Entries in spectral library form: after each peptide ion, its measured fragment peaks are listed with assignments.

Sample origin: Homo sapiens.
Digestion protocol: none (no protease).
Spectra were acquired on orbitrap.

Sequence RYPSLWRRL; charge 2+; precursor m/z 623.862
110.071 295
111.044 38
112.087 80 immonium R-NH3
113.060 48
115.087 83
120.081 299
129.102 305
130.065 140
132.102 77 y1
136.076 899 immonium Y
141.102 40
157.109 136
159.077 35
159.092 265 immonium W
170.060 46
173.129 39
175.119 66
183.056 62
183.149 46
184.074 751
188.071 154
197.129 36
199.108 46
201.124 48
211.144 34
226.119 29
233.129 57
235.145 33
237.124 88
240.135 26
242.150 25
243.135 33
247.108 27
249.160 35
252.110 40
253.094 31
265.119 50
265.165 106
271.177 22 y2-NH3
275.151 140
288.204 57 y2
292.178 41 a2
299.109 56
299.140 111
301.129 22
303.146 78 b2-NH3
309.182 51
320.172 61 b2
331.165 41
364.186 36
400.163 40
421.219 21
454.169 24
455.767 21 y7-NH3++
456.275 102 internal-LWR
459.293 40
483.256 33
510.265 41
528.298 31
545.811 29 y8++
546.310 62
549.803 51 b8-NH3++
552.329 35
596.352 98
606.300 20
614.859 31 precursor-H2O++
617.341 55 b5
754.437 91
775.425 35 a6
796.459 25 internal-PSLWRR
797.444 21
803.421 55 b6
820.448 45
885.530 31
895.490 21
900.471 33
901.501 41
909.449 21
910.526 143 y7-NH3
917.502 187
927.554 141 y7
942.494 49 b7-NH3
943.526 36
959.517 163 b7
977.532 80
1014.550 23
1056.575 167
1059.554 42
1073.590 999 y8-NH3
1079.621 69
1090.622 46 y8
1099.582 106
1115.623 520 b8
1133.635 174
1179.642 21
1187.671 194
1204.696 296
1212.666 185
1229.691 819
1246.717 812 precursor
Match confidence: 0.99

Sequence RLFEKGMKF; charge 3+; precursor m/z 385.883
110.071 17
111.044 14
112.076 10
112.087 32 immonium R-NH3
120.081 891 immonium F
129.102 999
130.086 30
133.086 37
136.075 56
139.075 10
140.082 11
141.102 21
143.118 17
147.113 51
149.059 12
157.108 48
161.074 14
166.086 153 y1
168.113 15
169.086 12
169.133 12
183.149 18
195.113 17
203.081 31
211.144 21
222.124 23
225.134 29
225.171 63
227.031 22
240.134 61
241.166 16
242.198 61 a2
244.163 18
248.035 15
253.166 45 b2-NH3
260.143 35 internal-MK
270.193 205 b2
277.155 49 y2-NH3
292.060 15
294.181 112 y2
297.158 13 y5-NH3++
297.578 11
299.153 19
317.165 20 internal-KGM
335.175 15
348.694 11
352.198 11
357.208 78 b6-H2O++
358.192 16
366.213 39 b6++
372.239 28
378.729 11
387.735 27
389.266 222 a3
400.234 36 b3-NH3
404.430 11
407.733 16
417.261 191 b3
417.694 11
445.259 20 internal-KGMK
465.218 16 y4-NH3
482.243 73 y4
495.781 36 b8++
501.283 31
518.308 229 a4
527.331 24
529.277 17 b4-NH3
546.303 207 b4
563.330 105
610.339 23 y5
660.943 13
674.399 48 b5
691.942 14
703.423 18 a6
727.416 15
731.421 82 b6
733.223 13
771.347 21
786.463 182
812.831 14
834.465 136 a7
862.462 47 b7
1008.566 90
1155.629 28 precursor
1179.329 36
Match confidence: 0.99

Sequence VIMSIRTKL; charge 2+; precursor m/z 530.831
110.071 88
118.086 23
120.081 113
129.102 275
130.086 18
132.102 37 y1
133.086 42
136.076 103
147.113 18
155.118 18
157.134 42
167.093 33
169.134 42
182.081 23
183.113 41
185.165 440 a2
187.144 35
195.088 52
200.139 30
208.108 42
210.088 11
213.160 148 b2
217.137 34
221.104 16
222.088 17
227.030 19
228.135 64
229.118 13
233.129 11
239.114 77
240.135 13
252.134 12
254.162 13
260.197 12 y2
261.124 13
261.370 11
263.139 12
283.176 15
291.167 29
294.156 18
298.176 13
308.172 26
327.129 37
327.204 15
329.101 23
331.165 79
334.150 14
352.198 29
354.142 15
354.193 13
355.874 14
365.192 13
369.730 23
378.242 41
389.183 19
403.163 24
405.153 29
406.193 29
426.272 25
434.785 40
466.242 52
478.279 15
488.265 14 internal-MSIR
500.318 12 y4-NH3
517.346 23 y4
556.345 20
570.359 22
579.326 37
586.367 34
604.343 20
604.379 21
606.334 19
630.430 44 y5
634.330 214
666.392 29
667.367 16
669.430 15
678.393 28
699.343 42
700.438 28 y6-NH3
717.408 116
717.462 304 y6
723.441 20
735.418 66
783.472 33
830.488 35 y7-H2O
831.480 49 y7-NH3
832.473 21
848.502 999 y7
946.567 62
961.587 113 y8
1059.645 38
Match confidence: 0.99

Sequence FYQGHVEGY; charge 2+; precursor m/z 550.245
110.071 172 immonium H
119.049 22
120.081 999 immonium F
129.102 37
133.086 17
136.076 779 immonium Y
165.055 53
178.061 17
181.097 19
182.081 144 y1
184.074 11
193.097 52
195.088 134 internal-GH
201.123 16
203.081 19
209.140 62 internal-HV-CO
212.118 17
227.028 10
227.036 11
237.135 80 internal-HV
239.103 75 y2
262.130 23
276.146 11
278.125 44
283.144 282 a2
292.129 24 internal-YQ
294.156 77 internal-GHV
305.136 45
306.120 155
311.139 21 b2
323.146 149 internal-QGH
333.178 45
348.166 29 internal-HVE-H2O
366.177 27 internal-HVE
377.193 89
394.220 23
403.176 14
404.205 24
405.188 73
422.214 55 internal-QGHV
423.177 11
423.199 51 internal-GHVE
451.196 10 b8-NH3++
457.229 34
458.215 41
480.219 16
484.809 11
486.210 79 internal-YQGH
493.265 17
523.263 12
533.247 22
534.230 71
553.275 15
557.282 42
585.278 43
588.255 12
591.255 19
604.274 27 y5
605.283 67 a5
608.280 24
626.257 13
633.278 41 b5
661.296 33 y6
704.354 21 a6
714.324 24
732.347 16 b6
771.342 66 y7-H2O
772.334 41 y7-NH3
789.353 25 y7
850.417 29
952.418 33 y8
Match confidence: 0.99

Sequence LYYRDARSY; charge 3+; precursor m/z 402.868
110.071 280
112.087 24 immonium R-NH3
113.071 30
115.087 59
119.764 19
120.081 165
129.066 24
129.102 149
130.086 27
132.102 79
134.089 43
136.076 999 immonium Y
142.417 18
143.332 18
158.778 21
160.990 45
166.053 24
171.113 35
175.119 26
182.081 82 y1
184.074 25
188.984 117
199.108 34
202.070 30
205.516 21
223.108 29
225.097 31
225.448 21
227.027 76
235.119 62
240.134 39
249.160 91 a2
251.105 24 y2-H2O
261.156 30
265.164 49
269.114 56 y2
299.139 94
303.145 86
304.178 20
320.171 33 internal-YR
333.188 60
333.201 57
334.647 22
339.876 21
340.677 32
344.207 27
345.187 27
348.157 25
352.235 25
362.794 26
375.679 25 y6-NH3++
389.744 65
396.874 23
405.154 70
435.198 40 internal-YRD
442.722 31
448.215 28
456.722 35 y7-H2O++
457.213 32 y7-NH3++
466.226 133
473.250 24
480.293 27
485.765 28
496.250 203 y4
502.317 13
526.277 47
538.744 30 y8-NH3++
562.298 36
598.260 163 internal-YYRD
606.360 65
611.278 128 y5
645.309 41
722.357 32
750.354 144 y6-NH3
767.379 323 y6
808.373 46
843.410 166
861.573 32
913.416 115 y7-NH3
930.441 688 y7
1002.618 65
1093.505 799 y8
1106.441 37
1179.320 72
Match confidence: 0.99